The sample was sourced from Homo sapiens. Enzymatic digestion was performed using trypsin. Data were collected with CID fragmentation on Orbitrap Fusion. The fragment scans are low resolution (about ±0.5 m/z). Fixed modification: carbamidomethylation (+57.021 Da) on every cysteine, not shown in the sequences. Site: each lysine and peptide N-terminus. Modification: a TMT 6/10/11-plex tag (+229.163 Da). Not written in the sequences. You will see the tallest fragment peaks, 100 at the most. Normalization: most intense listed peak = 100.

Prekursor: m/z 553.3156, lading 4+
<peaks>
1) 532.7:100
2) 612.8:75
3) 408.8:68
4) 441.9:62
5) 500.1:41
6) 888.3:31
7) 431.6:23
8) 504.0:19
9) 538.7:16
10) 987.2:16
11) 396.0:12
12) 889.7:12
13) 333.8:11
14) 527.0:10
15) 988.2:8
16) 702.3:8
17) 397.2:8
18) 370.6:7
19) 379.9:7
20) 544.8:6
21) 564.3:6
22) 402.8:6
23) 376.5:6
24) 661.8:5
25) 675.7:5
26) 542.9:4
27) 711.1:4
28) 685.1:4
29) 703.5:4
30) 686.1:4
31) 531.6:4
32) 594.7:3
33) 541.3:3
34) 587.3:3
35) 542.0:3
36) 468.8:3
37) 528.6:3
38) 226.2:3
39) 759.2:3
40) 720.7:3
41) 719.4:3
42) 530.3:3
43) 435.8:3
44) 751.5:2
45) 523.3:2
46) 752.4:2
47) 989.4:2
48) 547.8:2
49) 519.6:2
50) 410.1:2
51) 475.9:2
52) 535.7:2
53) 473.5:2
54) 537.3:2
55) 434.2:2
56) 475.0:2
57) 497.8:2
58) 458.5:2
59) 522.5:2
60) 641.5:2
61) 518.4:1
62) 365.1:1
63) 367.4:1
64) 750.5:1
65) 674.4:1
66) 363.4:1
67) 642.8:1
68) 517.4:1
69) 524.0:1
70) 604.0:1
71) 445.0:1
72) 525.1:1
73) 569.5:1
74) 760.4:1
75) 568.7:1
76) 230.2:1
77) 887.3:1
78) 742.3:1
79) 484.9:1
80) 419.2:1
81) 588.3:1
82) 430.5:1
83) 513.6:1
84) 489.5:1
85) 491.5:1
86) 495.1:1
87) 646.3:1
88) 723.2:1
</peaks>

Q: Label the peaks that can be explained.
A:
y(3)^2	396.0
y(4)^2	431.6
y(5)^2	500.1
y(7)^2	612.8
y(7)^3	408.8
y(8)^2	661.8
y(8)^3	441.9
y(10)^3	504.0
b(3)	587.3
b(4)	702.3
b(5)	759.2
b(6)	888.3
b(7)	987.2
b(8)^2	542.9
b(3) isotope	588.3
b(4) isotope	703.5
b(5) isotope	760.4
b(7) isotope	988.2

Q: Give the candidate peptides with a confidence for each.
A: DLEDGEVPQHAGKK
Certainty: 99%

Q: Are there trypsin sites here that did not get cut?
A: 1 (after K13).

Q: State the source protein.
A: Bromodomain-containing protein 3 (BRD3, Q15059), residues 292 to 305.